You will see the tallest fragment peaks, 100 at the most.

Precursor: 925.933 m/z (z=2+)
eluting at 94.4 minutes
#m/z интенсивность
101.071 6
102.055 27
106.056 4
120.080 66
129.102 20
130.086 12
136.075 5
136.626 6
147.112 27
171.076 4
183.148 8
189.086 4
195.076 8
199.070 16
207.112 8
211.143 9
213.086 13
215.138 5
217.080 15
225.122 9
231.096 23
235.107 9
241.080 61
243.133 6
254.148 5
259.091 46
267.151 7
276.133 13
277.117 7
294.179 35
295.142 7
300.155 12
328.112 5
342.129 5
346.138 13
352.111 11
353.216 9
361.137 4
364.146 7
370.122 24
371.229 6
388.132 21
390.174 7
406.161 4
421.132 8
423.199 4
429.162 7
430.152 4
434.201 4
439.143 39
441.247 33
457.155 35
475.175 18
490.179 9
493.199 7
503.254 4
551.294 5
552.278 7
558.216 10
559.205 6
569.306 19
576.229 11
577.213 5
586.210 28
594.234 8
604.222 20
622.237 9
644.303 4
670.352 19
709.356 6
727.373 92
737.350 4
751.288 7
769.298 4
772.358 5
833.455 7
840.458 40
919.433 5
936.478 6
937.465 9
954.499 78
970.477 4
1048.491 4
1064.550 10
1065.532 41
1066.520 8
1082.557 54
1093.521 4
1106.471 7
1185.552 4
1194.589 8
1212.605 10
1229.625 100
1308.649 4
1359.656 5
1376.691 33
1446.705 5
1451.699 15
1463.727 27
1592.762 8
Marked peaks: y1 = 147.112; y2 = 294.179; y3 = 441.247; y4 = 569.306; y5 = 670.352; y6 = 727.373; y7 = 840.458; y8 = 954.499; y9 = 1082.557; y10 = 1229.625; y11 = 1376.691; y12 = 1463.727; y13 = 1592.762; b2 = 259.091; b3 = 388.132; b5 = 622.237; b6 = 769.298; y1-H2O = 129.102; y1-NH3 = 130.086; y4-H2O = 551.294; y4-NH3 = 552.278; y6-H2O = 709.356; y8-NH3 = 937.465; y9-H2O = 1064.550; y9-NH3 = 1065.532; y10-NH3 = 1212.605; y11-NH3 = 1359.656; y12-NH3 = 1446.705; b2-H2O = 241.080; b3-H2O = 370.122; b4-H2O = 457.155; b5-H2O = 604.222; b6-H2O = 751.288; b9-H2O = 1106.471; a1 = 102.055; a2 = 231.096; a5 = 594.234; int. ES-CO = 189.086; int. ES-H2O = 199.070; int. SF-CO = 207.112; int. ES = 217.080; int. SF = 235.107; int. FQ = 276.133; int. FF = 295.142; int. ESF-H2O = 346.138; int. ESF = 364.146; int. FQN = 390.174; int. FFQ = 423.199; int. GTQF = 434.201; Q immonium = 101.071; F immonium = 120.080
Sequence: EEESFFQNLGTQFFK
Match confidence: 99%
Explained intensity: 75%; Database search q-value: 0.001; Source protein: NAD(P)-binding domain-containing protein (AXG93_960s1210, A0A176VIE5); Position in protein: 72-86; Taxon: Marchantia polymorpha

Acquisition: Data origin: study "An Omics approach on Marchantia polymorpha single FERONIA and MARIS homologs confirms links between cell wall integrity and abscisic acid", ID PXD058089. The analysed material came from Marchantia polymorpha. Sample details: run type: fraction series; material: thallus with rhizoids; pooled conditions: Tak-1, Tak-2, Mpfer-1, Mpmri-1; extract: strong cation exchange fractionation; fraction: SCX fraction 8. Cleaved with trypsin. MS instrument: Q Exactive Plus | fragmentation: HCD.